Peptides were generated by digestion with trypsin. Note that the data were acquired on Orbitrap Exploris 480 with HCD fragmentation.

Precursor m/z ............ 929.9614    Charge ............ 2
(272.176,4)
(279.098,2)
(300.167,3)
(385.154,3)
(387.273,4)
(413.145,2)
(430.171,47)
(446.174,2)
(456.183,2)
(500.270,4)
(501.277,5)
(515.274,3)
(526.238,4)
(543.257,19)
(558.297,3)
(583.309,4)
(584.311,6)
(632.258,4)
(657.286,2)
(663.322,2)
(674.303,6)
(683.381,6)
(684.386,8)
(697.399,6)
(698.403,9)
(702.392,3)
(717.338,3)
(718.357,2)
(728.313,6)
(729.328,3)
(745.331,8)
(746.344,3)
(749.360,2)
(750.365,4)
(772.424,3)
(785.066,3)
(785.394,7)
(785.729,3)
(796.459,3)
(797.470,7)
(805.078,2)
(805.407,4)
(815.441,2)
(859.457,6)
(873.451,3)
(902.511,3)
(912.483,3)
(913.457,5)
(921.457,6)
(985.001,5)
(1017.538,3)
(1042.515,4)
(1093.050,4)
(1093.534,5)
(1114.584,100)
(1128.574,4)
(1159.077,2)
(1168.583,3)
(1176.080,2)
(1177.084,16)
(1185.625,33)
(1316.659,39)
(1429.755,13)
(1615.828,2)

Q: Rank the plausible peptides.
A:
#1 NEWIMAPSASAQADVIR: high

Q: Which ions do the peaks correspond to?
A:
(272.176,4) ?
(279.098,2) ?
(300.167,3) ?
(385.154,3) ?
(387.273,4) y3
(413.145,2) b3-NH3
(430.171,47) b3
(446.174,2) ?
(456.183,2) ?
(500.270,4) y10-H2O++
(501.277,5) ?
(515.274,3) ?
(526.238,4) b4-NH3
(543.257,19) b4
(558.297,3) ?
(583.309,4) ?
(584.311,6) y12-H2O++
(632.258,4) ?
(657.286,2) ?
(663.322,2) ?
(674.303,6) b5
(683.381,6) y6-H2O
(684.386,8) ?
(697.399,6) ?
(698.403,9) ?
(702.392,3) ?
(717.338,3) a6
(718.357,2) ?
(728.313,6) b6-NH3
(729.328,3) ?
(745.331,8) b6
(746.344,3) ?
(749.360,2) ?
(750.365,4) ?
(772.424,3) y7
(785.066,3) ?
(785.394,7) ?
(785.729,3) ?
(796.459,3) ?
(797.470,7) ?
(805.078,2) ?
(805.407,4) ?
(815.441,2) ?
(859.457,6) y8
(873.451,3) ?
(902.511,3) ?
(912.483,3) y9-H2O
(913.457,5) y9-NH3
(921.457,6) parent-NH3++
(985.001,5) ?
(1017.538,3) y10
(1042.515,4) ?
(1093.050,4) ?
(1093.534,5) ?
(1114.584,100) y11
(1128.574,4) ?
(1159.077,2) ?
(1168.583,3) y12-NH3
(1176.080,2) ?
(1177.084,16) ?
(1185.625,33) y12
(1316.659,39) y13
(1429.755,13) y14
(1615.828,2) y15